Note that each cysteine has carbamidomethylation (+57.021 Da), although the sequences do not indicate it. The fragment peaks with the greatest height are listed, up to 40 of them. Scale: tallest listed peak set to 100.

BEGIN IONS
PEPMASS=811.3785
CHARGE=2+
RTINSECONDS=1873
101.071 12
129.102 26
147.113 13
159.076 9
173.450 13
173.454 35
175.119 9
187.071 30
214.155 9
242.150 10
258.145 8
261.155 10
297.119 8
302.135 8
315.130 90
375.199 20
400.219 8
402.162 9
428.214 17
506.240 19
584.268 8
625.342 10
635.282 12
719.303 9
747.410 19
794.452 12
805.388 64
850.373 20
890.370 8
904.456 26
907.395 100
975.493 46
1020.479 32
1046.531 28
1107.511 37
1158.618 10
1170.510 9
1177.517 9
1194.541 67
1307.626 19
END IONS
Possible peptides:
1) GEQISSIGSQEMNNK: 0.99
Theoretical neutral mass: 1620.7413 Da | Precursor error: +0.7 ppm | Share of listed intensity explained: 67% | Bond coverage: 12 of 14 | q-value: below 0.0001 | Protein's organism: Sulfurospirillum multivorans | Order not shown by the fragments: G1-E2, S9-Q10
Identified fragments:
101.071,Imm-Q
129.102,y1-H2O
147.113,y1
159.076,a2
187.071,b2
214.155,int QI-CO
242.150,int QI
258.145,int SIG
261.155,y2
297.119,b3-H2O
315.130,b3
375.199,y3
400.219,a4
402.162,int GSQE
428.214,b4
506.240,y4
584.268,b6-H2O
635.282,y5
850.373,y7
890.370,y8-NH3
907.395,y8
1020.479,y9
1107.511,y10
1177.517,y11-NH3
1194.541,y11
1307.626,y12

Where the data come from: Species in the dataset: Sulfurospirillum multivorans and Sulfurospirillum cavolei NBRC 109482. Recorded for this sample: material: cells; extract: crude extract, short SDS gel cleanup. Proteolysis: trypsin. Recorded with HCD fragmentation (instrument: Orbitrap Fusion).